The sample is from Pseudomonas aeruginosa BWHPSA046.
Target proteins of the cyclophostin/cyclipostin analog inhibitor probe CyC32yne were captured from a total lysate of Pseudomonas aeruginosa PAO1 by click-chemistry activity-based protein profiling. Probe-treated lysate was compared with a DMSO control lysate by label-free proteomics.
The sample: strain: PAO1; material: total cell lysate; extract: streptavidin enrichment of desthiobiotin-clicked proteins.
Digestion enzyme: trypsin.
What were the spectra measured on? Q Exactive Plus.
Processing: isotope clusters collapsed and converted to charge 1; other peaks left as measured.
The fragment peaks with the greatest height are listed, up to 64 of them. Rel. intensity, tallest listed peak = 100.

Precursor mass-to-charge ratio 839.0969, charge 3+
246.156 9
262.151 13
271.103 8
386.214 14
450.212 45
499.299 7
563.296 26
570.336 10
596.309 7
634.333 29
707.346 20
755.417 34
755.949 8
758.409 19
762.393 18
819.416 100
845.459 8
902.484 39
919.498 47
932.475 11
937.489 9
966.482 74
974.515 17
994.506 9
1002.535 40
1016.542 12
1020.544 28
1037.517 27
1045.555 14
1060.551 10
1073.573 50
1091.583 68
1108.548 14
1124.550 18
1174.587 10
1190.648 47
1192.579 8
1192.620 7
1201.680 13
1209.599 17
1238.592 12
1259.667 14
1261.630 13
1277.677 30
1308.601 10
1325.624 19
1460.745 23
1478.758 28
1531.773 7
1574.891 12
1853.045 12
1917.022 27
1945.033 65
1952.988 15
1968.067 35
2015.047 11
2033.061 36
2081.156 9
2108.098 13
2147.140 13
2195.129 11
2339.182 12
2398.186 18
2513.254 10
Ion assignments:
y2+	246.156
y4-CH4SO+	386.214
y4+	450.212
y5-CH4SO+	499.299
y5+	563.296
y6-CH4SO+	570.336
y6+	634.333
b8+	707.346
y8-CH4SO+	755.417
y7+	762.393
y8+	819.416
y9-CH4SO+	902.484
b10+	919.498
b20-H2O++	932.475
y9+	966.482
b11-H2O+	1002.535
b11+	1020.544
y10+	1037.517
y11-CH4SO+	1060.551
b12-H2O+	1073.573
b12+	1091.583
y11+	1124.550
y12-CH4SO+	1174.587
b13+	1190.648
y12+	1238.592
b14-H2O+	1259.667
y13-CH4SO+	1261.630
b14+	1277.677
y13-NH3+	1308.601
y13+	1325.624
b16-H2O+	1460.745
b16+	1478.758
b17-H2O+	1531.773
b21+	1952.988
Candidate peptides:
  DIGGAHGVLVTAVSNSAFGQAIGM[Oxidation]AR 99%
Calculated monoisotopic mass: 2514.2649 Da; Error: +1.6 ppm; Explained intensity: 67%; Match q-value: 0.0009; Measured neutral mass: 2514.269 Da